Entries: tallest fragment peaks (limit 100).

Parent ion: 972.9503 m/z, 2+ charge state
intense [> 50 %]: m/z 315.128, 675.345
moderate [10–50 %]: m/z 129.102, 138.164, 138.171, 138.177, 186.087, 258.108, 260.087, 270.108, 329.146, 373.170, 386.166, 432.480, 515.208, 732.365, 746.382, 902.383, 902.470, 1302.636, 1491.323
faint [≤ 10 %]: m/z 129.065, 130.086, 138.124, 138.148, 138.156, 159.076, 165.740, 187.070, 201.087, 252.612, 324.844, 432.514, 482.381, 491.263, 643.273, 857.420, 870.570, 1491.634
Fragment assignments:
491.263 y_4
675.345 y_6
746.382 y_7
1302.636 y_12
129.065 b_1
186.087 b_2
315.128 b_3
386.166 b_4
515.208 b_5
643.273 b_6
129.102 y_1-H2O
130.086 y_1-NH3
857.420 y_8-NH3
159.076 internal GE-CO
187.070 internal GE
201.087 internal EA
258.108 internal EQ
329.146 internal AEQ
Candidate: [Carbamidomethyl]-AGEAEQGEELQAPSGWTK [very likely]
Elemental formula: C82H125N23O32
Monoisotopic mass: 1943.8861 Da
Precursor mass error: -0.0 ppm
Matched intensity: 63%
Cleavages seen: 9 of 17
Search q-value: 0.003
Order taken from the database: G7-Q11, P13-S14, G15-K18

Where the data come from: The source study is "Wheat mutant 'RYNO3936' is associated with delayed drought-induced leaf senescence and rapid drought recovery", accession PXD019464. Origin (species): Triticum aestivum. Sample details: material: leaf. The proteins underwent trypsin digestion. MS/MS acquired on Orbitrap Fusion.